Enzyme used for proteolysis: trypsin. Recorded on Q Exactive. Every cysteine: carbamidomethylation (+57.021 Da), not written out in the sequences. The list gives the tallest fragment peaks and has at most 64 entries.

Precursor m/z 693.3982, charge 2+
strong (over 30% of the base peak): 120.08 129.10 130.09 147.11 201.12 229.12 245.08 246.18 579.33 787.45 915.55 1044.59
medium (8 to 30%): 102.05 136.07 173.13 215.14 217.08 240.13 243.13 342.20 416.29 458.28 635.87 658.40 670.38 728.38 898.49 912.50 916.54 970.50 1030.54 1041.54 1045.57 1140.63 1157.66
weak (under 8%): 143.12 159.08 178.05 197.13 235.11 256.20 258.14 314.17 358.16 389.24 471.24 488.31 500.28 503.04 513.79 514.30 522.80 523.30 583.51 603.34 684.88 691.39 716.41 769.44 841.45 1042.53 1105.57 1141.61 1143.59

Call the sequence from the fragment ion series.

Given a precursor m/z of 693.3982 and a charge of 2+, the neutral mass equals 1384.782 Da.

y ions read from the C-terminal end; the starting point is water plus a proton (19.018):
y1 147.11: +128.09 = K
y2 246.18: +99.07 = V
y4 416.29: +170.11 = perhaps A + V, or G + L/I (order unknown)
y6 658.40: +242.11 = perhaps E + L/I, or N + Q (order unknown)
y7 787.45: +129.05 = E
y8 915.55: +128.10 = K
y9 1044.59: +129.04 = E
y10 1157.66: +113.07 = L/I
Going from the last y ion to the whole peptide (MH+): 228.13 = perhaps D + L/I, or E + V (order unknown)

b ladder, starting at 1.007 for a proton, read from the N-terminus:
b2 229.12: +228.11 = perhaps D + L/I, or E + V, or M + P (order unknown)
b3 342.20: +113.08 = L/I
b4 471.24: +129.04 = E
b6 728.38: +257.14 = perhaps E + K, or R + T (order unknown)
b7 841.45: +113.07 = L/I
b8 970.50: +129.05 = E
b9 1041.54: +71.04 = A
b10 1140.63: +99.09 = V
Between the last b ion and the whole peptide (MH+ - H2O): 227.15 = perhaps A + R, or K + V (order unknown)

The steps fix <gap 228.11>LEKELEAVVK, where a mass stands for residues that they leave open. Any L could be I.

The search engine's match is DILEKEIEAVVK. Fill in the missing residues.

228.11 Da is DI, whose residues add up to 228.111.
Its calculated mass is 1384.781 Da, and the precursor gives 1384.782.

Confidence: 0.99
Peak identities: y1 at 147.11, y2 at 246.18, y4 at 416.29, y6 at 658.40, y7 at 787.45, y8 at 915.55, y8²⁺ at 458.28, y9 at 1044.59, y9²⁺ at 522.80, y10 at 1157.66, y10²⁺ at 579.33, y11²⁺ at 635.87, b2 at 229.12, b3 at 342.20, b4 at 471.24, b6 at 728.38, b7 at 841.45, b8 at 970.50, b9 at 1041.54, b10 at 1140.63, y1-H2O at 129.10, y1-NH3 at 130.09, y7-H2O at 769.44, y9-H2O²⁺ at 513.79, a2 at 201.12, parent-NH3²⁺ at 684.88, internal LE-CO at 215.14, internal EK-H2O at 240.13, internal LE at 243.13, internal EK at 258.14, immonium E at 102.05, y9²⁺ isotope at 523.30
Probable second peptide in the scan: DELDQALDVIEK/2 at m/z 694.35, with b2 at 245.08, b3 at 358.16, y3 at 389.24, y6 at 716.41, y9 at 1030.54